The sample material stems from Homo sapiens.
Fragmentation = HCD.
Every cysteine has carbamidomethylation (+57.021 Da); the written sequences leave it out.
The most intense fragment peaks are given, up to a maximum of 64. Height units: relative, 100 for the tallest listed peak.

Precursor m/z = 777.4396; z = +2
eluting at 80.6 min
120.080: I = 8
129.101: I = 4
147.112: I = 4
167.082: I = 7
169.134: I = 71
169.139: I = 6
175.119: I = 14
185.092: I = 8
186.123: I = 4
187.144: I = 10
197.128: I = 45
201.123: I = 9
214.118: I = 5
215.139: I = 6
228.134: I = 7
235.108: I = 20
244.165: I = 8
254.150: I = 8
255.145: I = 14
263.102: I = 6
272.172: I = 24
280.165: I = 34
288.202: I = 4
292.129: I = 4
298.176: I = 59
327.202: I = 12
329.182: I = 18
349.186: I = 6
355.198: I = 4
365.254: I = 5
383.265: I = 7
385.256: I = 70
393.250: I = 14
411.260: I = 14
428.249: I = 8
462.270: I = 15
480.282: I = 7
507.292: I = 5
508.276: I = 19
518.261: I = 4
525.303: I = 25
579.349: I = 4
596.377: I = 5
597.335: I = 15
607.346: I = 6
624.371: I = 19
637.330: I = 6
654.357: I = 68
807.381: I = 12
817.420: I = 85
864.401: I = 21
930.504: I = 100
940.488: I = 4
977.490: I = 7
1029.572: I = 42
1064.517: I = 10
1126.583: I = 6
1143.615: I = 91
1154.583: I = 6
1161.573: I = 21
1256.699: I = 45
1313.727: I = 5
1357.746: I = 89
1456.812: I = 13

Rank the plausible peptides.
#1 PVTLNVLYGPDLPR [very high]

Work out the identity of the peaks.
169.134 a2, 175.119 y1, 186.123 internal NV-CO, 187.144 internal TL-CO, 197.128 b2, 201.123 internal VT, 214.118 internal NV, 215.139 internal TL, 228.134 internal LN, 255.145 y2-NH3, 272.172 y2, 280.165 b3-H2O, 298.176 b3, 327.202 internal LNV, 329.182 internal TLN, 383.265 a4, 385.256 y3, 393.250 b4-H2O, 411.260 b4, 428.249 internal VTLN, 507.292 b5-H2O, 508.276 b5-NH3, 525.303 b5, 596.377 a6, 597.335 y5, 607.346 b6-NH3, 624.371 b6, 637.330 y6-NH3, 654.357 y6, 817.420 y7, 930.504 y8, 1029.572 y9, 1126.583 y10-NH3, 1143.615 y10, 1256.699 y11, 1357.746 y12, 1456.812 y13

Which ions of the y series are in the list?
y1, y2, y3, y5, y6, y7, y8, y9, y10, y11, y12 and y13.

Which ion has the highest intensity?
The m/z 930.504 peak is y8, meaning the last 8 residues (LYGPDLPR), charge 1+.

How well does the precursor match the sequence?
We calculate m/z 777.4379, so the error is +2.1 ppm.

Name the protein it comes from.
Pregnancy-specific beta-1-glycoprotein 1 (PSG1, P11464), residues 323 to 336 (shared; other genes: 4).